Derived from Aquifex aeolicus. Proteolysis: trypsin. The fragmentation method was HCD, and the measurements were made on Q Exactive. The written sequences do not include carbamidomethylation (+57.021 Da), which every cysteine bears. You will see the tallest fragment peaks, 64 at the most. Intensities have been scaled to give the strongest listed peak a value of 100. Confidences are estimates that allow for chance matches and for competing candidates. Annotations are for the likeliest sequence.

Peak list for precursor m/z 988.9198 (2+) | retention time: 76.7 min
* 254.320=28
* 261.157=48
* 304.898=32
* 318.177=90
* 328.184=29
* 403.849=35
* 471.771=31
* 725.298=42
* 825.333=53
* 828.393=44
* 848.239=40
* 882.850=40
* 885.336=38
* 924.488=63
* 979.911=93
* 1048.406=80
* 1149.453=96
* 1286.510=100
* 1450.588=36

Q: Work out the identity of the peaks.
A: y11 1286.510, y10 1149.453, precursor-H2O++ 979.911, y4 318.177, y9 1048.406, y14++ 825.333, y3 261.157, b7 828.393, y12++ 725.298, y15++ 882.850, y8 885.336, b3 328.184

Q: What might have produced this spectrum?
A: VLDAEYHTYDECYGGGK, secure

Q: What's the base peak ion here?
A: At m/z 1286.510 the ion is y11, which denotes the last 11 residues (HTYDECYGGGK), charge 1+.